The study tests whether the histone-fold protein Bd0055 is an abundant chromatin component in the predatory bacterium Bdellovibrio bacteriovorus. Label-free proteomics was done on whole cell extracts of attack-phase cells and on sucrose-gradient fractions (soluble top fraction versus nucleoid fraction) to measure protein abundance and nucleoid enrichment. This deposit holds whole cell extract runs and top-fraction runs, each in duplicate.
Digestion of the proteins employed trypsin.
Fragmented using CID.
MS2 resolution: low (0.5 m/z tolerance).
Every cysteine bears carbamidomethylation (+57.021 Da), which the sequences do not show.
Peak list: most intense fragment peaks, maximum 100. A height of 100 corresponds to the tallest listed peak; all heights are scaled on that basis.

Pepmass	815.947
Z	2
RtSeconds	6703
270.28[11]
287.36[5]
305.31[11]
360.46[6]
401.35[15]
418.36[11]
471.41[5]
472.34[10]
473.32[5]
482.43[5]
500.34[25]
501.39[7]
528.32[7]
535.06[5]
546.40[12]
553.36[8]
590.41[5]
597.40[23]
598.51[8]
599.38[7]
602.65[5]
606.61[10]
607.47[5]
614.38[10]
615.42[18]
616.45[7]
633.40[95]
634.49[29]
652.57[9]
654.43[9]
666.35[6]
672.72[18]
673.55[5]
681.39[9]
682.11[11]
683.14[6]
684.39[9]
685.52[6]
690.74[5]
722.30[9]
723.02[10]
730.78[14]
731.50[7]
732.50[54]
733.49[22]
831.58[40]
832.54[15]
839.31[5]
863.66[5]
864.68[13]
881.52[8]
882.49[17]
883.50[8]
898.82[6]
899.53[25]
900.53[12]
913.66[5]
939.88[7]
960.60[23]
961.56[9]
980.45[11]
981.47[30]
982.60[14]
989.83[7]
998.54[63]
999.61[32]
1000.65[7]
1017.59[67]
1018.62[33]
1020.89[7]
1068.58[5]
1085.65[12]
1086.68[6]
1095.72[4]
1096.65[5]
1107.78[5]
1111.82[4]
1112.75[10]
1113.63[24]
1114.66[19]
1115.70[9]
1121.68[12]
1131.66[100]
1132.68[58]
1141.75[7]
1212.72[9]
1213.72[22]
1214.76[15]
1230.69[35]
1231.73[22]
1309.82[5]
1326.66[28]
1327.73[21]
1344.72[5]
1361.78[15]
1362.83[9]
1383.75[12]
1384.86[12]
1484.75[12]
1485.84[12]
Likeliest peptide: GLVMVNGEVVSQLGTK
Match confidence: very strong
Other contenders: none close
Modifications: none | Formula: C70H123N19O23S | Theoretical neutral mass: 1629.8760 Da | Bonds covered: 13 of 15 | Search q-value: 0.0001 | Protein match: Pseudouridylate synthase (B9G79_09250, A0A1Z3N8H0) | Position in protein: 31-46 | Taxon: Bdellovibrio bacteriovorus | Residues whose order the peaks leave open: G1-V3
Explained peaks: 305.31 is y3+, 418.36 is y4+, 546.40 is y5+, 633.40 is y6+, 732.50 is y7+, 831.58 is y8+, 960.60 is y9+, 1017.59 is y10+, 1131.66 is y11+, 1230.69 is y12+, 1361.78 is y13+, 681.39 is y13++, 270.28 is b3+, 401.35 is b4+, 500.34 is b5+, 614.38 is b6+, 899.53 is b9+, 998.54 is b10+, 1085.65 is b11+, 1326.66 is b13+, 1383.75 is b14+, 1484.75 is b15+, 528.32 is y5-H2O+, 615.42 is y6-H2O+, 1113.63 is y11-H2O+, 1212.72 is y12-H2O+, 1344.72 is y13-NH3+, 482.43 is b5-H2O+, 597.40 is b6-NH3+, 654.43 is b7-NH3+, 881.52 is b9-H2O+, 882.49 is b9-NH3+, 981.47 is b10-NH3+, 1068.58 is b11-NH3+, 1309.82 is b13-NH3+, 472.34 is a5+, 1213.72 is b12+ or y12-NH3+, 501.39 is b5+ M+1, 598.51 is b6-NH3+ M+1, 634.49 is y6+ M+1, 733.49 is y7+ M+1, 832.54 is y8+ M+1, 883.50 is b9-NH3+ M+1, 900.53 is b9+ M+1, 961.56 is y9+ M+1, 982.60 is b10-NH3+ M+1, 999.61 is b10+ M+1, 1018.62 is y10+ M+1, 1086.68 is b11+ M+1, 1132.68 is y11+ M+1, 1231.73 is y12+ M+1, 1327.73 is b13+ M+1, 1362.83 is y13+ M+1, 1384.86 is b14+ M+1, 1485.84 is b15+ M+1